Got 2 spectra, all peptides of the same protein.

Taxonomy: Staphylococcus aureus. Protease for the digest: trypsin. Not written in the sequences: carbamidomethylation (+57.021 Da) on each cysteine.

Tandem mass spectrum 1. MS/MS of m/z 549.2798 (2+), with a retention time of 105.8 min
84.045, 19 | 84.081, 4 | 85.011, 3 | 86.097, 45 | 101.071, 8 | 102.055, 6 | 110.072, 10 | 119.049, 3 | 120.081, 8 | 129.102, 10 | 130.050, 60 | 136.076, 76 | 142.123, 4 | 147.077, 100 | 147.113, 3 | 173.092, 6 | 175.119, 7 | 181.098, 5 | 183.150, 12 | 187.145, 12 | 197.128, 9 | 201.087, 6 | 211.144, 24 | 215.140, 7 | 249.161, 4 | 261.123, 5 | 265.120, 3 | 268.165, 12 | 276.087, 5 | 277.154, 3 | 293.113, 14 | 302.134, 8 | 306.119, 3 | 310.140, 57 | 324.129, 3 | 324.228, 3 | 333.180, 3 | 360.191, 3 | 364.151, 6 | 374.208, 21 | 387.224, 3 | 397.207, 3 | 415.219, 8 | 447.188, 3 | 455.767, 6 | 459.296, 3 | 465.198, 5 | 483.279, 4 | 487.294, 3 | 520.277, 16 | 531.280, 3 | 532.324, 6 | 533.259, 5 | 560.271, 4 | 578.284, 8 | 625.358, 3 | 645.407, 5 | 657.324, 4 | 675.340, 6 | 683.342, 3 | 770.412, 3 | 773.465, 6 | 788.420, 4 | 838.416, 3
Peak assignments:
y1: 147.077
imm Y: 136.076
y1-NH3: 130.050
y2: 310.140
imm L/I: 86.097
int(PL): 211.144
int(YPL): 374.208
imm E-H2O: 84.045
y4: 520.277
y2-NH3: 293.113
int(PL-CO): 183.150
a2: 187.145
b3-H2O: 268.165
b2-H2O: 197.128
int(TAE): 302.134
b5: 578.284
b4: 415.219
imm Q: 101.071
b2: 215.140
int(TA): 173.092
imm E: 102.055
int(AEY): 364.151
b6: 675.340
int(AE): 201.087
int(TAEY): 465.198
int(YP): 261.123
b6-H2O: 657.324
b5-H2O: 560.271
b7: 788.420
int(LY-CO): 249.161
b4-H2O: 397.207
int(LY): 277.154
y5: 683.342
b7-H2O: 770.412
a4: 387.224
Sequences that fit:
1. LTAEYPLYQ (99%)

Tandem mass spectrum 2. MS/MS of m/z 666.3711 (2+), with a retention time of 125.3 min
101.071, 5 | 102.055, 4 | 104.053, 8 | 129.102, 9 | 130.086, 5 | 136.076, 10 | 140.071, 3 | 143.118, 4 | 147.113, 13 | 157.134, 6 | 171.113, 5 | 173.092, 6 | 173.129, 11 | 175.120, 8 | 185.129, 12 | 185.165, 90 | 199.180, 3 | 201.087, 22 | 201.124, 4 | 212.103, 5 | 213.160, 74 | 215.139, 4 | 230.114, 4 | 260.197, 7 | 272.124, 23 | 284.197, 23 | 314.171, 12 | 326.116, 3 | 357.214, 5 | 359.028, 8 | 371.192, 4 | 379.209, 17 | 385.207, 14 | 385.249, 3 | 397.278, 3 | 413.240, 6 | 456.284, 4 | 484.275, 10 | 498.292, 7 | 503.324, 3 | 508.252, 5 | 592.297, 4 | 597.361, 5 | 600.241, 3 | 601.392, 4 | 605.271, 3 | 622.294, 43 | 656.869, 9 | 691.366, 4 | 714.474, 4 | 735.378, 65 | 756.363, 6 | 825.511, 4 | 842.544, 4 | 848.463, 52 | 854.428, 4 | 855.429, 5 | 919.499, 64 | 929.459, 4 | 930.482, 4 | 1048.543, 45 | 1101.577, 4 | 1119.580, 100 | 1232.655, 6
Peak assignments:
y10: 1119.580
a2: 185.165
b2: 213.160
y6: 735.378
y8: 919.499
y7: 848.463
y9: 1048.543
y5: 622.294
b3: 284.197
int(AEA): 272.124
int(AE): 201.087
y3: 379.209
int(LAEA): 385.207
int(LA): 185.129
int(LAE): 314.171
b5: 484.275
y1: 175.120
int(AE-CO): 173.092
b4: 413.240
y11: 1232.655
int(LA-CO): 157.134
y4: 508.252
b6: 597.361
a5: 456.284
y10-H2O: 1101.577
imm E: 102.055
y5-NH3: 605.271
Sequences that fit:
1. VLAEALINEGFR (99%)

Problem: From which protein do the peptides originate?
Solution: Serine hydroxymethyltransferase (glyA, P66803).

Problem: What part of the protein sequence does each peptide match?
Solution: VLAEALINEGFR (291-302), LTAEYPLYQ (404-412).

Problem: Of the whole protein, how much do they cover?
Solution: The protein has 412 residues and they cover 21 of them (5%).